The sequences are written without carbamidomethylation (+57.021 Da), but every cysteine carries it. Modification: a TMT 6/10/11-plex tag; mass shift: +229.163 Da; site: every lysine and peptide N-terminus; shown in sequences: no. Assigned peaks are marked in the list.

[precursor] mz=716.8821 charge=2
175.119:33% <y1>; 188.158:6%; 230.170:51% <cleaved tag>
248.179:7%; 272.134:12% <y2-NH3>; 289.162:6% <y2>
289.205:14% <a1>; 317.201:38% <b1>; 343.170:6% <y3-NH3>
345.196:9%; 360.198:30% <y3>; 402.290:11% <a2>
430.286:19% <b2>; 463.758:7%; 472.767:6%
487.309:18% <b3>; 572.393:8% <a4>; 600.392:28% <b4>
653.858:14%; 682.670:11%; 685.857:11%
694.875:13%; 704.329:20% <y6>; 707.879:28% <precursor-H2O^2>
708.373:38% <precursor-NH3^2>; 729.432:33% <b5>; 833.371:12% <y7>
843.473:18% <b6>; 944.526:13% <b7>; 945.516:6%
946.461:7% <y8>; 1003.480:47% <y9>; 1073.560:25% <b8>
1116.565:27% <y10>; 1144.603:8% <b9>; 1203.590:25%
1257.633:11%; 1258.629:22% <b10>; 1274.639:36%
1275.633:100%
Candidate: SIGLENTEANR
P(correct): 0.99
Molecular formula: C56[13C]4H102N17[15N]O22
Share of listed intensity explained: 68%
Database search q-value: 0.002
Observed mass: 1431.750 Da
Order taken from the database: none

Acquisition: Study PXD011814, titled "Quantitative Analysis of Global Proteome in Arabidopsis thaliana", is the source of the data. The biological material was derived from Arabidopsis thaliana. Sample details: material: seedling. The enzyme used for digestion was trypsin. Instrument: Q Exactive; fragmentation: HCD.